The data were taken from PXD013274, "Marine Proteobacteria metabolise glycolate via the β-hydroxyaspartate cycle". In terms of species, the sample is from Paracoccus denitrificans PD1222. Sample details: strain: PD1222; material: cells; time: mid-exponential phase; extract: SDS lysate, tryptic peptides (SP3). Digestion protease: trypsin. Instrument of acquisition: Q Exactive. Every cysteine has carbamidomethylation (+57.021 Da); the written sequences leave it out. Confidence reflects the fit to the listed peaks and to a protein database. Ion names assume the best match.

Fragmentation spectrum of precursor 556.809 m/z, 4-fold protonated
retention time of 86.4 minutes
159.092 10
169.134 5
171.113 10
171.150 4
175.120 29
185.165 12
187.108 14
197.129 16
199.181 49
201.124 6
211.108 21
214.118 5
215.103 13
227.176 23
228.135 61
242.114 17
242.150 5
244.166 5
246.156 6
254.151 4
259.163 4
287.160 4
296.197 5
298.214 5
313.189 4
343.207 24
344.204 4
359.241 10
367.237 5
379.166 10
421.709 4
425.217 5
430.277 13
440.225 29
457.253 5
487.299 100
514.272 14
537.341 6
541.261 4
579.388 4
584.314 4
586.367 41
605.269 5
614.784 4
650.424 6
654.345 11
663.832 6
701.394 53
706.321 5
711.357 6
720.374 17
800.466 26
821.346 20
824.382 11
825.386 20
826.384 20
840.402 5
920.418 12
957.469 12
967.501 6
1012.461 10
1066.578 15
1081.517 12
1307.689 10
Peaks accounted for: 175.120 y1 | 246.156 y2 | 359.241 y3 | 430.277 y4 | 487.299 y5 | 586.367 y6 | 701.394 y7 | 800.466 y8 | 227.176 b2 | 298.214 b3 | 967.501 b9 | 1066.578 b10 | 584.314 b11++ | 1307.689 b13-H2O | 654.345 b13-H2O++ | 199.181 a2 | 187.108 internal VD-CO | 201.124 internal VT | 214.118 internal NV | 215.103 internal VD | 228.135 internal VGA | 242.150 internal GAI | 313.189 internal GAIA
Ranked matches:
* LIAVTHMSNVTGTVVDVGAIAR (secure)
Modifications: none | Elemental formula: C96H166N28O30S | Calculated mass: 2223.2045 Da | Explained intensity: 56% | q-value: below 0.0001 | Protein: Cysteine desulfurase (Pden_3970, A1B942) | Precursor neutral mass: 2223.207 Da
Likely interfering peptide: LGIPVVAVVDTNCSPK (3+), giving 171.113 b2 | 244.166 y2 | 579.388 b6 | 605.269 y5 | 650.424 b7 | 706.321 y6 | 821.346 y7 | 920.418 y8